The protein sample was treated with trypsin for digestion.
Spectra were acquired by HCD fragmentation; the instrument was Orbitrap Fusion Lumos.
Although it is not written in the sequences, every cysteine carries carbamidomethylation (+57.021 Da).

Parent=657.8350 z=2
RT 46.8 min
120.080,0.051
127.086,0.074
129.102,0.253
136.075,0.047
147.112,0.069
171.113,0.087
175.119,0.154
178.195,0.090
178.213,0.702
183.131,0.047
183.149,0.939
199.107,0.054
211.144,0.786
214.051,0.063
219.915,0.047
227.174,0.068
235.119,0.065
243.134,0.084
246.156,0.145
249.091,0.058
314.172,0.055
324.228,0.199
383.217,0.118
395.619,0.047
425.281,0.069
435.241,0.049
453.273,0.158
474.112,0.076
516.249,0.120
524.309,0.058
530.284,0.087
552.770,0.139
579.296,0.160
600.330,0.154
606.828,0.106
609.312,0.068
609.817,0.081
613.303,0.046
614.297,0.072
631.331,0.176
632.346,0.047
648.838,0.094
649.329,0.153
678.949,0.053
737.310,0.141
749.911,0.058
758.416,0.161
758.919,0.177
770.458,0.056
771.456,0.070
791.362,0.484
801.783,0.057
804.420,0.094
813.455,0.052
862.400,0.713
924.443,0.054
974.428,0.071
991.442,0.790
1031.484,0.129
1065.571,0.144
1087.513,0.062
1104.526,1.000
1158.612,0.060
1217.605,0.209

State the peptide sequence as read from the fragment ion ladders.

A neutral mass of 1313.655 Da follows from the precursor at m/z 657.8350 with charge 2+.

y ladder as read from the C-terminus, with water plus a proton (19.018) as the base:
y2 246.156: +227.138 = a gap that could be A + R, or L/I + N, or Q + V
y3 383.217: +137.061 = H
y4 530.284: +147.067 = F
y5 631.331: +101.047 = T
y6 791.362: +160.031 = C(+57.02)
y7 862.400: +71.038 = A
y8 991.442: +129.042 = E
y9 1104.526: +113.084 = L/I
y10 1217.605: +113.079 = L/I
Between the last y ion and the whole peptide (MH+): 97.06 = P

From the N-terminus, the b series, with one proton (1.007) as its origin:
b2 211.144: +210.137 = a gap that could be L/I + P
b3 324.228: +113.084 = L/I
b4 453.273: +129.045 = E
b5 524.309: +71.036 = A

Sequence with mass gaps: PLLEACTFH(227.138 Da). Leu and Ile weigh the same, so both are written L.

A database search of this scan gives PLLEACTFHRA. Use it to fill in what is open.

Gap 227.138 -> RA (227.138)
The whole peptide comes to 1313.655 Da, against 1313.655 measured.

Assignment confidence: firm
Interpreted peaks: 246.156 y2, 383.217 y3, 530.284 y4, 631.331 y5, 791.362 y6, 862.400 y7, 991.442 y8, 1104.526 y9, 552.770 y9++, 1217.605 y10, 609.312 y10++, 211.144 b2, 324.228 b3, 453.273 b4, 524.309 b5, 183.149 a2, 227.174 int(LL), 243.134 int(LE), 314.172 int(LEA), 120.080 F immonium, 609.817 y10++ isotope